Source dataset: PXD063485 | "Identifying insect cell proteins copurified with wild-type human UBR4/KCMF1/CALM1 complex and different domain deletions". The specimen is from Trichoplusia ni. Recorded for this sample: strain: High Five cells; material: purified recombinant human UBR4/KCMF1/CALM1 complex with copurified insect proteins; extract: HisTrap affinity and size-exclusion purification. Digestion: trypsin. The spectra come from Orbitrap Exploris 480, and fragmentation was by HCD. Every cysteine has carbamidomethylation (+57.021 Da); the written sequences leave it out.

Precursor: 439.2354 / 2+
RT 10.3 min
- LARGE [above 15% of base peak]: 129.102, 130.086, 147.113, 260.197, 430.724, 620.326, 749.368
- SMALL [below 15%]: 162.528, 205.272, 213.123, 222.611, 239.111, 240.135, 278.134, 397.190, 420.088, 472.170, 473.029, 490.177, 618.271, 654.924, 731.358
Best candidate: KEGSSEIK [very strong, 98%]
Mods: none
Elemental formula: C36H64N10O15
Error: +1.1 ppm
Share of listed intensity explained: 75%
Bonds covered: 4 of 7
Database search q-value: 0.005
Neutral mass: 876.456 Da
Fragment ions: 129.102 y1-H2O, 130.086 y1-NH3, 147.113 y1, 240.135 b2-H2O, 260.197 y2, 430.724 prec-NH3++, 618.271 b6, 620.326 y6, 731.358 b7, 749.368 y7